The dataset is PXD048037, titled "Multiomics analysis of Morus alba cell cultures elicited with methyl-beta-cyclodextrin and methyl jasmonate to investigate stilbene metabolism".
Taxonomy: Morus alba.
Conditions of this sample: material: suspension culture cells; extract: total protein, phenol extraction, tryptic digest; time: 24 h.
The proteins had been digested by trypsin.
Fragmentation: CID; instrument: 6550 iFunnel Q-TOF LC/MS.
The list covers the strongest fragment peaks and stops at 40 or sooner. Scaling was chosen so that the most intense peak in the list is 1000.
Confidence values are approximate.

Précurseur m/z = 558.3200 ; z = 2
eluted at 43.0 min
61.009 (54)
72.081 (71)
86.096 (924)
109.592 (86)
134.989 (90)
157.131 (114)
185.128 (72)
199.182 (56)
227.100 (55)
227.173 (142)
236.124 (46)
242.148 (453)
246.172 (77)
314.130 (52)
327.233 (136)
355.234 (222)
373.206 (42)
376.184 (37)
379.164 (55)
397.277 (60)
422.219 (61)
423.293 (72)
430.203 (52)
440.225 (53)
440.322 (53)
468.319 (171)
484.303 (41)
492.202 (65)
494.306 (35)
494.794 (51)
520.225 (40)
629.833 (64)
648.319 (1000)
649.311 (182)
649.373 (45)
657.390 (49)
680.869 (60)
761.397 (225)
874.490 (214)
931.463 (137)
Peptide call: AGILLPESSTK [75%]; or none of these [25%]
Precursor neutral mass: 1114.625 Da
Assignments:
L/I immonium	86.096
int IL-CO	199.182
int PE	227.100
int IL	227.173
b(3)+	242.148
b(4)+	355.234
y(4)+	422.219
a(5)+	440.322
b(5)+	468.319
y(6)+	648.319
y(7)+	761.397
y(8)+	874.490